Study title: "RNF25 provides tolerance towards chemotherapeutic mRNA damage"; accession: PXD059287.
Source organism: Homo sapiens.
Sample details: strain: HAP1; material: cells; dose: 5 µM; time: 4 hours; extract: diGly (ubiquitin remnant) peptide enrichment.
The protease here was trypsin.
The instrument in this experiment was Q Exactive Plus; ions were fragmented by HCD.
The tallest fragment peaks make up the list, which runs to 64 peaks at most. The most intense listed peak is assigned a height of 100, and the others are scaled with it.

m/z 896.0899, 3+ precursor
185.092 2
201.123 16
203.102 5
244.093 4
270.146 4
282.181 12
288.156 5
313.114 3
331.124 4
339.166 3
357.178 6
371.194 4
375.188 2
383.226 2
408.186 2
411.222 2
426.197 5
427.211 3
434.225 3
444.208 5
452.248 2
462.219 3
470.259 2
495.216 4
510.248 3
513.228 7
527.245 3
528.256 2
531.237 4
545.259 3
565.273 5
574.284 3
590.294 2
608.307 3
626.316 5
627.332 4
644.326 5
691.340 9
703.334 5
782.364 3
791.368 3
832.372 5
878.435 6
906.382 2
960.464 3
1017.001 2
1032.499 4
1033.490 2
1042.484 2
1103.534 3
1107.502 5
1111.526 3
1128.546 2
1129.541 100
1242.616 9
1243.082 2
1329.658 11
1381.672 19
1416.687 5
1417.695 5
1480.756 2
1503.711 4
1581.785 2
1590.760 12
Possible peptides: {"TTYDSSLSSYTVPLEK(+8)DNSEEFR(+10)": "high"}
Molecular formula: C103[13C]12H174N22[15N]6O45; Precursor mass error: +2.5 ppm; Intensity explained: 13%; Backbone bonds with an ion: 6 of 22; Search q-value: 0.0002; From protein: Ataxin-2-like protein (ATXN2L, Q8WWM7); Protein positions: 268-290; Taxon: Homo sapiens
Interpreted peaks:
906.382: y7
1042.484: y8
1381.672: y11
691.340: y11++
1581.785: y13
1103.534: y19++
203.102: b2
444.208: y3-NH3
185.092: b2-H2O